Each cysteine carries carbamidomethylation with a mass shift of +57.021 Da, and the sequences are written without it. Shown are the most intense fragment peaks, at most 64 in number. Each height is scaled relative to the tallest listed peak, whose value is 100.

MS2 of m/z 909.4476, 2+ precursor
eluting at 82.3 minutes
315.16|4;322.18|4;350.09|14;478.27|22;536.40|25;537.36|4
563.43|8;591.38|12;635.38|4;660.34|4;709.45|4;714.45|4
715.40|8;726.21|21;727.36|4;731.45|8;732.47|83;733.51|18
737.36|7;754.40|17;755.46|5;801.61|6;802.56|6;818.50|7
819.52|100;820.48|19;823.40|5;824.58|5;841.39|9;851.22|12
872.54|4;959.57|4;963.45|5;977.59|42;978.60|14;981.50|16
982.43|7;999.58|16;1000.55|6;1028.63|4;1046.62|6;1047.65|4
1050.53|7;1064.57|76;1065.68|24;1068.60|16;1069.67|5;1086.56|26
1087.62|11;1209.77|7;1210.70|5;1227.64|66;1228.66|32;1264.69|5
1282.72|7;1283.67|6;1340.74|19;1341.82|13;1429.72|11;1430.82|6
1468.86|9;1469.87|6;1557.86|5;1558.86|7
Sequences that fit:
1. YWQIYSSASPVFQNK 0.99
PTMs: none; Calculated monoisotopic mass: 1816.8784 Da; Error: +1.2 ppm; Matched intensity: 88%; Backbone bonds with an ion: 11 of 14; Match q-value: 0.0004; Protein's organism: Mesomycoplasma hyopneumoniae
Fragment ions:
315.16|4 (unknown);322.18|4 (a2+);350.09|14 (b2+);478.27|22 (b3+);536.40|25 (y4+);537.36|4 (y4+ isotope)
563.43|8 (a4+);591.38|12 (b4+);635.38|4 (y5+);660.34|4 (unknown);709.45|4 (unknown);714.45|4 (y6-H2O+)
715.40|8 (y6-NH3+);726.21|21 (unknown);727.36|4 (unknown);731.45|8 (unknown);732.47|83 (y6+);733.51|18 (y6+ isotope)
737.36|7 (b5-NH3+);754.40|17 (b5+);755.46|5 (b5+ isotope);801.61|6 (y7-H2O+);802.56|6 (y7-NH3+);818.50|7 (unknown)
819.52|100 (y7+);820.48|19 (y7+ isotope);823.40|5 (b6-H2O+);824.58|5 (unknown);841.39|9 (b6+);851.22|12 (unknown)
872.54|4 (y8-H2O+);959.57|4 (y9-H2O+);963.45|5 (unknown);977.59|42 (y9+);978.60|14 (y9+ isotope);981.50|16 (b8-H2O+)
982.43|7 (unknown);999.58|16 (b8+);1000.55|6 (b8+ isotope);1028.63|4 (unknown);1046.62|6 (y10-H2O+);1047.65|4 (unknown)
1050.53|7 (unknown);1064.57|76 (y10+);1065.68|24 (y10+ isotope);1068.60|16 (b9-H2O+);1069.67|5 (unknown);1086.56|26 (b9+)
1087.62|11 (b9+ isotope);1209.77|7 (y11-H2O+);1210.70|5 (unknown);1227.64|66 (y11+);1228.66|32 (y11+ isotope);1264.69|5 (b11-H2O+)
1282.72|7 (b11+);1283.67|6 (b11+ isotope);1340.74|19 (y12+);1341.82|13 (y12+ isotope);1429.72|11 (b12+);1430.82|6 (b12+ isotope)
1468.86|9 (y13+);1469.87|6 (y13+ isotope);1557.86|5 (b13+);1558.86|7 (unknown)

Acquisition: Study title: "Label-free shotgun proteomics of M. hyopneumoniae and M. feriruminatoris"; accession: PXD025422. Species listed for the study: Mesomycoplasma hyopneumoniae 232 and Mycoplasma feriruminatoris. Experimental condition: strain: 232; material: cells; medium: Hayflick medium without glucose with 0.5% sodium pyruvate; time: 48 h growth. Protease for the digest: trypsin. These are CID spectra acquired on LTQ Orbitrap Velos. Fragment masses are of low resolution, good to about 0.5 m/z.